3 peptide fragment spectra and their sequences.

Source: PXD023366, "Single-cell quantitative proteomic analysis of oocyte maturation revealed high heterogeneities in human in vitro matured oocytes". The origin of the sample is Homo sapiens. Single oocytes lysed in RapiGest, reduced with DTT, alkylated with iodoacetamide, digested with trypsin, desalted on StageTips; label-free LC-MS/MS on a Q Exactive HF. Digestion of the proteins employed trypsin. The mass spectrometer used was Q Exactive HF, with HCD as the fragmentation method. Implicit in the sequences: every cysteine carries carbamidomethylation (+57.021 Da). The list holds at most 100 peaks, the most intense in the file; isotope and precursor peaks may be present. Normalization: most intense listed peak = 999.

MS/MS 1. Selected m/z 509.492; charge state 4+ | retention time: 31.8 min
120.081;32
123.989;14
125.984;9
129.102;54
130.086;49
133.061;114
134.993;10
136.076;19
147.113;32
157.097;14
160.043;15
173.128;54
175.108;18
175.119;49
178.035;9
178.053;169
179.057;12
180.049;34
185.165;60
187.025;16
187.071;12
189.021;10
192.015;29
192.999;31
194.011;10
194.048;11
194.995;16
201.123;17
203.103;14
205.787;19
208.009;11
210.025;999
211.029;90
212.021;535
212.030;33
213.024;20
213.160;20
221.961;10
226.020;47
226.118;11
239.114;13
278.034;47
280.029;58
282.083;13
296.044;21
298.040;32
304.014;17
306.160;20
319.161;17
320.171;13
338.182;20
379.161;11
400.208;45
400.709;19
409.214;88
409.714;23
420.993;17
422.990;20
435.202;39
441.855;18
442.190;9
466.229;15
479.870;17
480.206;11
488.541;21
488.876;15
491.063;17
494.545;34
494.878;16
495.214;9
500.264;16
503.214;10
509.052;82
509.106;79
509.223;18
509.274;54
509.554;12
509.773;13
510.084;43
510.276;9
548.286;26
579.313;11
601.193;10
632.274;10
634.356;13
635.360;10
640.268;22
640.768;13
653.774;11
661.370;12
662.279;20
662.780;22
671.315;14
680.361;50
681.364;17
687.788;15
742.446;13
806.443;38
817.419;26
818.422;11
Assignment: DKTEDDADREAQLLEMR (probable)
Mods: none | Chemical formula: C81H135N25O34S | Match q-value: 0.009 | Stretches of unproven order: D1-Q12
Assigned peaks: y1 = 175.119, y3 = 435.202, y4 = 548.286, y2 = 306.160, b12^2+ = 687.788, y5 = 661.370, b2-H2O = 226.118

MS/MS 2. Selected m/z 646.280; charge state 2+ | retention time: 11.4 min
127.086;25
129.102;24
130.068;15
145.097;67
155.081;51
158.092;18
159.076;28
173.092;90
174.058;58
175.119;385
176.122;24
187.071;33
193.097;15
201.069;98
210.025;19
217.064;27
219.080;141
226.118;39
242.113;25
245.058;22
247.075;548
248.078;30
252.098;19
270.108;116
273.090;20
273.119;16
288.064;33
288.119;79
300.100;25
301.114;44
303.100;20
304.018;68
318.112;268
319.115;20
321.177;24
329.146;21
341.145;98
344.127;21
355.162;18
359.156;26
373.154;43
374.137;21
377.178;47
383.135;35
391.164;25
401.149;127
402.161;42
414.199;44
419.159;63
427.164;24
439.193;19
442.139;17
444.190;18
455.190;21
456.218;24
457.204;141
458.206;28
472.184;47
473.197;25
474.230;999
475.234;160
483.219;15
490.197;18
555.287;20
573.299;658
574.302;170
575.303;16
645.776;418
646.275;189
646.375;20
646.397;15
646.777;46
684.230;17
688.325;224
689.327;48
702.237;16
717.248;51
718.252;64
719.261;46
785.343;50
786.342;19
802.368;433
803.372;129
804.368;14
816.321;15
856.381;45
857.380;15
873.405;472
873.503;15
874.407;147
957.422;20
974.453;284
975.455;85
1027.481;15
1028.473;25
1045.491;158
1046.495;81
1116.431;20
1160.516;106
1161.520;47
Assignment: MDATANDVPSDR (probable)
Mods: none | Chemical formula: C50H82N16O22S | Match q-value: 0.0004 | Stretches of unproven order: S10-D11
Assigned peaks: y4 = 474.230, y5 = 573.299, b2 = 247.075, y8 = 873.405, y7 = 802.368, y1 = 175.119, y9 = 974.453, b3 = 318.112, y6 = 688.325, y5 M+1 = 574.302, y4 M+1 = 475.234, y10 = 1045.491, y8 M+1 = 874.407, y4-NH3 = 457.204, a2 = 219.080, y7 M+1 = 803.372, b4-H2O = 401.149, internal DAT-H2O = 270.108, y11 = 1160.516, internal AT = 173.092, y9 M+1 = 975.455, y10 M+1 = 1046.495, internal DAT = 288.119, internal AT-CO = 145.097, b4 = 419.159, internal AT-H2O = 155.081, y7-NH3 = 785.343, y6 M+1 = 689.327, y11 M+1 = 1161.520, b5-H2O = 472.184, y3 = 377.178, y8-NH3 = 856.381, internal AND = 301.114, internal TAND = 402.161, internal DA = 187.071, b2 M+1 = 248.078, y4-NH3 M+1 = 458.206, internal DA-CO = 159.076, internal DATA = 359.156, y10-NH3 = 1028.473, a4 = 391.164, b3-H2O = 300.100, y1 M+1 = 176.122, y4-H2O = 456.218, internal NDV = 329.146, y5-H2O = 555.287, y9-NH3 = 957.422, b3 M+1 = 319.115, y7-NH3 M+1 = 786.342, b5 = 490.197, y1-NH3 = 158.092, y2-NH3 = 273.119, y5 M+2 = 575.303, b7-NH3 = 702.237, y10-H2O = 1027.481, y8-NH3 M+1 = 857.380

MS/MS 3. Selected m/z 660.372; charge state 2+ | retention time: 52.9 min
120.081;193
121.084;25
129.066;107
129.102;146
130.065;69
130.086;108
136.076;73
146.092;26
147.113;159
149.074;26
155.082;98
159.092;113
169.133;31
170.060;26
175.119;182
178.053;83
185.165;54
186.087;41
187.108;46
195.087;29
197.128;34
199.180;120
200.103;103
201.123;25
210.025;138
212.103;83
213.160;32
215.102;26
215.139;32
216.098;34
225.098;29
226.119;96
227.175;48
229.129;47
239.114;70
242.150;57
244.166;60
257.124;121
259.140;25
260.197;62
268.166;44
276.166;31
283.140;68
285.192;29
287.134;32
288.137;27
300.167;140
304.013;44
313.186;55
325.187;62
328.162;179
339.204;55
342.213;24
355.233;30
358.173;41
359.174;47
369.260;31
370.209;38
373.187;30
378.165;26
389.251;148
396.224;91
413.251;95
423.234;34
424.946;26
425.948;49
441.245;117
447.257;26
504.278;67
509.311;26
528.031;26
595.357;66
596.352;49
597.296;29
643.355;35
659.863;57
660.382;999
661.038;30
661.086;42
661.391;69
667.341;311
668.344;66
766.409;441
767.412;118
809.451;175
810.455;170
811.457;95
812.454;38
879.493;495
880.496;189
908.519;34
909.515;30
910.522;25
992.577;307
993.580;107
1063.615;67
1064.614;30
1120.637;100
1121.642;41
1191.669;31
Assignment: GAAGALLVYDITR (confident)
Mods: none | Chemical formula: C59H98N16O18 | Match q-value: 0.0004 | Stretches of unproven order: G1-A2
Assigned peaks: y7 = 879.493, y6 = 766.409, y5 = 667.341, y8 = 992.577, y7 M+1 = 880.496, y1 = 175.119, b5 = 328.162, y3 = 389.251, a5 = 300.167, b4 = 257.124, internal LL-CO = 199.180, y6 M+1 = 767.412, b6 = 441.245, b2 = 129.066, y8 M+1 = 993.580, b3 = 200.103, y10 = 1120.637, a6 = 413.251, imm. Y = 136.076, b4-H2O = 239.114, y9 = 1063.615, y4 = 504.278, y5 M+1 = 668.344, internal GAL = 242.150, internal AGAL = 313.186, internal LV-CO = 185.165, internal LL = 227.175, a4 = 229.129, y10 M+1 = 1121.642, b6-H2O = 423.234, internal IT-H2O = 197.128, internal LV = 213.160, internal IT = 215.139, y11 = 1191.669, y2 = 276.166, y9 M+1 = 1064.614, internal GALL = 355.233, internal VYD = 378.165, y2-NH3 = 259.140